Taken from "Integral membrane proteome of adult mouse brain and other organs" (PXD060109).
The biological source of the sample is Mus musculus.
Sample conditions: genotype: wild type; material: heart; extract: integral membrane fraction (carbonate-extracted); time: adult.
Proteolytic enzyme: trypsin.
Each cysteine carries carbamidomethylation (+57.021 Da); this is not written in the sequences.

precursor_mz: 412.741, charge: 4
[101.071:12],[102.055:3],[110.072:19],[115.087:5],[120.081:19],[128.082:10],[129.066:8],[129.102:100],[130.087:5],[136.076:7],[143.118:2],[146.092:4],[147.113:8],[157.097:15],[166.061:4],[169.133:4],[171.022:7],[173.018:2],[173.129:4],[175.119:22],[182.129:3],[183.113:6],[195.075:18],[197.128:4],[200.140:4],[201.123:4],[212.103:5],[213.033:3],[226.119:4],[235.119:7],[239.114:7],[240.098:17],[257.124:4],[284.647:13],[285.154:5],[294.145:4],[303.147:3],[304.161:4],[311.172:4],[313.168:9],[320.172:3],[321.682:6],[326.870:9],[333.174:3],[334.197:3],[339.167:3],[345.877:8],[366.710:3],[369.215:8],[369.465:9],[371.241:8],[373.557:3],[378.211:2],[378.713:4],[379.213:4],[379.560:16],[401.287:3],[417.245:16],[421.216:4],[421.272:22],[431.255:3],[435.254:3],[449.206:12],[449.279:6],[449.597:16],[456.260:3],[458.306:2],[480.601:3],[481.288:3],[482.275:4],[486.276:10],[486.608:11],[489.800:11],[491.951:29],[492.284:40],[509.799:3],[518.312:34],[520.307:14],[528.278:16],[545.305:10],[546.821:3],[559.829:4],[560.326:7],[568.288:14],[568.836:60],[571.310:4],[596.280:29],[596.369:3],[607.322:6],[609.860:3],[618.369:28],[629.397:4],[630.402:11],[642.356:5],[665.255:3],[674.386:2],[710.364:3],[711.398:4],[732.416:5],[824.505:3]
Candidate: GVQQVTGHGGLRGLLR (99%)
Elemental formula: C70H122N26O20 | Theoretical neutral mass: 1646.9329 Da | Explained intensity: 50% | Cleavages seen: 10 of 15 | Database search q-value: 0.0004 | Protein: NADH dehydrogenase [ubiquinone] 1 alpha subcomplex subunit 12 (Ndufa12, Q7TMF3) | Species: Mus musculus | Order not fixed by the main ion series: G1-V2, G9-R12
Assigned peaks:
175.12  y1
401.29  y3
458.31  y4
421.27  y8++
489.80  y9++
326.87  y9+++
518.31  y10++
345.88  y10+++
568.84  y11++
379.56  y11+++
618.37  y12++
157.10  b2
285.15  b3
491.95  b15+++
824.51  y8-NH3
481.29  y9-NH3++
509.80  y10-NH3++
559.83  y11-H2O++
560.33  y11-NH3++
609.86  y12-NH3++
129.10  a2
173.13  int VT-CO
183.11  int VT-H2O
201.12  int VT
257.12  int QQ
101.07  Q immonium
110.07  H immonium
492.28  b15+++ M+1